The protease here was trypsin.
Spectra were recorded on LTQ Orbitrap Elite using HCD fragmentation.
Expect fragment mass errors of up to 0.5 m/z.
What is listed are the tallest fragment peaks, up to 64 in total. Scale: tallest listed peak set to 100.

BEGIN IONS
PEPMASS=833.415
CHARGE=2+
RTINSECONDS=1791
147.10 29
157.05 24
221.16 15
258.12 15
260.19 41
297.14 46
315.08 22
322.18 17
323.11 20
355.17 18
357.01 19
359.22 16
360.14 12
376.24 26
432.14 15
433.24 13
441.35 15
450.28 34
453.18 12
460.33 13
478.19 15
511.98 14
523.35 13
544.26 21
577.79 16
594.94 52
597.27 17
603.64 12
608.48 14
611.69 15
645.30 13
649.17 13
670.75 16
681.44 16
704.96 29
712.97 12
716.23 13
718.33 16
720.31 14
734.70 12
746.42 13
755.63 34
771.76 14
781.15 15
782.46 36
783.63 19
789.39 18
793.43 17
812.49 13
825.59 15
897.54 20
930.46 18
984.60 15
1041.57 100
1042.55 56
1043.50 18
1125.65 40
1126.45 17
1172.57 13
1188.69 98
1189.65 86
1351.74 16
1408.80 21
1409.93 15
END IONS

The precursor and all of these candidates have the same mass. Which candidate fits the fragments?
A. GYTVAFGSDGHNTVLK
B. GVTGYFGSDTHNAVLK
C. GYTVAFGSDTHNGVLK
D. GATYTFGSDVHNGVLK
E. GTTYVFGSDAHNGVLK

B
Matches among the b and y ions: 8 for A, 19 for B, 6 for C, 5 for D and 3 for E.

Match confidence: near certain, 99%
Interpreted peaks: 147.10: y1, 157.05: b2, 258.12: b3, 260.19: y2, 297.14: b4-H2O, 315.08: b4, 359.22: y3, 450.28: a5, 460.33: b5-H2O, 478.19: b5, 544.26: y5, 594.94: y11 2+, 597.27: a6, 681.44: y6, 704.96: y13 2+, 755.63: y14 2+, 782.46: y7, 783.63: y7 isotope, 897.54: y8, 984.60: y9, 1041.57: y10, 1042.55: y10 isotope, 1188.69: y11, 1189.65: y11 isotope, 1351.74: y12, 1408.80: y13, 1409.93: y13 isotope